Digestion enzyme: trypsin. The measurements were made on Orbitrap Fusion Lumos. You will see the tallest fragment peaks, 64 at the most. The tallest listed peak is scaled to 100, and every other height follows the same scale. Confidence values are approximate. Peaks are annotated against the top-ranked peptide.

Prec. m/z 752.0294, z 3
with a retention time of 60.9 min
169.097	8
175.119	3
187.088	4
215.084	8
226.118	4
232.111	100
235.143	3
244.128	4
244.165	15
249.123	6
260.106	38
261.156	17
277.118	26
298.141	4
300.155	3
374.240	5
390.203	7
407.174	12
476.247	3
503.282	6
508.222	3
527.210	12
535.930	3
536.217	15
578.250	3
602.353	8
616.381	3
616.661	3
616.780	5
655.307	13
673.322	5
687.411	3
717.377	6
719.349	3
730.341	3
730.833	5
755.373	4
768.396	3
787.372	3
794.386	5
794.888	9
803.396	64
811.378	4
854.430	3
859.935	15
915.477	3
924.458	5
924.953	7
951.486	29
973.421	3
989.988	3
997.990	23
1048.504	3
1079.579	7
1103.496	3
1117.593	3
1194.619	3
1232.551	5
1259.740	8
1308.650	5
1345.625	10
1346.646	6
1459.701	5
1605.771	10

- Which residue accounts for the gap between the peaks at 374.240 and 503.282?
  With a residue mass of 129.043, glutamate (E) matches the gap of 129.042.

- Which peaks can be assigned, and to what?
  169.097 (internal PA) | 232.111 (a2) | 244.128 (y2-NH3) | 249.123 (internal FE-CO) | 260.106 (b2) | 261.156 (y2) | 277.118 (internal FE) | 298.141 (internal PAE) | 374.240 (y3) | 390.203 (internal FEL) | 407.174 (b3) | 476.247 (y8(2+)) | 503.282 (y4) | 508.222 (a4) | 527.210 (internal PAEND) | 536.217 (b4) | 602.353 (y5) | 655.307 (internal PAENDK) | 717.377 (y6) | 719.349 (y12(2+)) | 794.386 (y14-H2O(2+)) | 794.888 (y14-NH3(2+)) | 803.396 (y14(2+)) | 854.430 (y7) | 859.935 (y15(2+)) | 924.458 (y16(2+)) | 924.953 (y16(2+) 13C) | 951.486 (y8) | 997.990 (y17(2+)) | 1079.579 (y9) | 1194.619 (y10) | 1308.650 (y11) | 1605.771 (y14)

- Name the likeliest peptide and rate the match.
  C(+57.02)VFELPAENDKPHDVEINK (99%)